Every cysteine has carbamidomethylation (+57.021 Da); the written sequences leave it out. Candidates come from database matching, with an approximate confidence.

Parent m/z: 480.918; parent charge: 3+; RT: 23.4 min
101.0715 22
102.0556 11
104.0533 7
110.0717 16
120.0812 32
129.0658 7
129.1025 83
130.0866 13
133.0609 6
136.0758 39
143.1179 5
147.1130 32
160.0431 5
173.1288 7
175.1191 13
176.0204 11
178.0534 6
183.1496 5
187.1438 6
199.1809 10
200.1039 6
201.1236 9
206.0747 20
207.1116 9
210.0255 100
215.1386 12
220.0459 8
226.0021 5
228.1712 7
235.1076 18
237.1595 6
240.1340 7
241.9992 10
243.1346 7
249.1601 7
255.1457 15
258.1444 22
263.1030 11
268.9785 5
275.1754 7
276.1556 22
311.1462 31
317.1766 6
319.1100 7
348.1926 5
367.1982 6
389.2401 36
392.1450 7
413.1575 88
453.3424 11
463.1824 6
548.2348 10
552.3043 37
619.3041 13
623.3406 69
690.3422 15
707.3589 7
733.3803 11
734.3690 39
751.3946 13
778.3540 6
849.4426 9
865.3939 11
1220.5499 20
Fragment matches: 147.1130 is y1; 276.1556 is y2; 389.2401 is y3; 552.3043 is y4; 623.3406 is y5; 751.3946 is y6; 228.1712 is b2; 619.3041 is b5; 690.3422 is b6; 129.1025 is y1-H2O; 130.0866 is y1-NH3; 258.1444 is y2-H2O; 734.3690 is y6-NH3; 367.1982 is y6-H2O++; 348.1926 is internal-AYL; 392.1450 is internal-FDE; 463.1824 is internal-FDEA; 101.0715 is imm(Q); 102.0556 is imm(E); 120.0812 is imm(F); 136.0758 is imm(Y)
Interpretation: VKFDEAQAYLEK - very strong
Modified residues: none; Molecular formula: C66H101N15O21; Cleavages seen: 8 of 11; Protein match: TolAlike protein (ACA1_224400, L8GVG0); Residues: 243-254; Observed mass: 1439.732 Da; Order not shown by the fragments: V1-K2, F3-E5

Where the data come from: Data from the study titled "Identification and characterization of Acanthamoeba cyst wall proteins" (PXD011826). The sample under study is from Acanthamoeba castellanii str. Neff. Conditions of this sample: strain: Neff; material: purified mature cyst walls. Proteins were proteolysed with trypsin.